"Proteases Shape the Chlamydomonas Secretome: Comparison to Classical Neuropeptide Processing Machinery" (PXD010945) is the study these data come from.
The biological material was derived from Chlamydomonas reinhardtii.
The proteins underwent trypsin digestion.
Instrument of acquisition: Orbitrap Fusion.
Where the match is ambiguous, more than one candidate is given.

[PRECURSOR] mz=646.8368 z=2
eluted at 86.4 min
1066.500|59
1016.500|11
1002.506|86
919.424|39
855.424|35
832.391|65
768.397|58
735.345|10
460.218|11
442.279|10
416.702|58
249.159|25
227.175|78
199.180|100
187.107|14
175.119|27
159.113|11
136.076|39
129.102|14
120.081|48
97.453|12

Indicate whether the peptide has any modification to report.
Modified: yes (oxidation on M8).

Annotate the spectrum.
immonium F 120.081, y1 175.119, a2 199.180, b2 227.175, y7++ 416.702, y4-CH4SO 442.279, y8++ 460.218, y6 735.345, y7-CH4SO 768.397, y7 832.391, y8 919.424, y9-CH4SO 1002.506, y9 1066.500

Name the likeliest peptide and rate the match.
ILFSPNDM[+15.9949]LAR (confident, 99%)

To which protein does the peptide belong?
N-carbamyl-L-amino acid amidohydrolase (CHLRE_06g276700v5, A0A2K3DNP5), residues 38 to 48.

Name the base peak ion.
For m/z 199.180, the assignment is a2: the first 2 residues (IL), charge 1+, minus CO.

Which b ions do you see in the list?
b2.